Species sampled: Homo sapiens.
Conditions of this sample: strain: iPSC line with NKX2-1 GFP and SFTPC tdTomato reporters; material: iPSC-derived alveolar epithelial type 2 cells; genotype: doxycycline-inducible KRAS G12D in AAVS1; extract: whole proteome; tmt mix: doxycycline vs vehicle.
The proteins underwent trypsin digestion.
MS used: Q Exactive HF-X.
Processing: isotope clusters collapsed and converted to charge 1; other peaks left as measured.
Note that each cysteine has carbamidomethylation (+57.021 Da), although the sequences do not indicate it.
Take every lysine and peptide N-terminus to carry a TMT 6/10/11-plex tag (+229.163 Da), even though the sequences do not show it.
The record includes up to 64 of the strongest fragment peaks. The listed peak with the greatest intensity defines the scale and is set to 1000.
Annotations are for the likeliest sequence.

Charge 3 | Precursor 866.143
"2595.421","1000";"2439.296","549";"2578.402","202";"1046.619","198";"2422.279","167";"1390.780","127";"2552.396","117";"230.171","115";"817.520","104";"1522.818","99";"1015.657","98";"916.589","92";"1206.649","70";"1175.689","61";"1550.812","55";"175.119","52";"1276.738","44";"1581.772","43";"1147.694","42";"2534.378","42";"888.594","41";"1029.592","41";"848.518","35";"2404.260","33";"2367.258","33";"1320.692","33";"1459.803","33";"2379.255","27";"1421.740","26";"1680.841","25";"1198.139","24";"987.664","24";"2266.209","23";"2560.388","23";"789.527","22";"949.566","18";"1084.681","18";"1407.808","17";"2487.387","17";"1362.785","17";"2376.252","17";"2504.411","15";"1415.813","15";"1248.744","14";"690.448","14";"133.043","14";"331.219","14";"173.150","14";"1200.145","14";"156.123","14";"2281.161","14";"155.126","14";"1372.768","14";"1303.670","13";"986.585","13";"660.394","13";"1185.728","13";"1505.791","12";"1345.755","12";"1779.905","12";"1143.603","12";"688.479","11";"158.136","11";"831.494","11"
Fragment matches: [(133.043, "immonium C(cam)"), (175.119, "y_1"), (230.171, "cleaved tag"), (331.219, "b_1"), (688.479, "b_2"), (690.448, "y_4"), (789.527, "a_3"), (817.520, "b_3"), (831.494, "y_6-NH3"), (848.518, "y_6"), (888.594, "a_4"), (916.589, "b_4"), (949.566, "y_7"), (987.664, "a_5"), (1015.657, "b_5"), (1029.592, "y_8-NH3"), (1046.619, "y_8"), (1147.694, "a_6"), (1175.689, "b_6"), (1206.649, "y_9"), (1248.744, "a_7"), (1276.738, "b_7"), (1303.670, "y_10-NH3"), (1320.692, "y_10"), (1362.785, "a_8"), (1372.768, "b_8-H2O"), (1390.780, "b_8"), (1421.740, "y_11"), (1522.818, "a_9"), (1550.812, "b_9"), (1581.772, "y_12"), (1680.841, "y_13"), (1779.905, "y_14"), (2266.209, "y_16")]
Rank 1: TKEVVCTNCPTGTTGKR
Probability: 99%
Explained intensity: 39%; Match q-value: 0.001; Source protein: Laminin subunit gamma-1 (LAMC1, P11047); Neutral mass: 2595.407 Da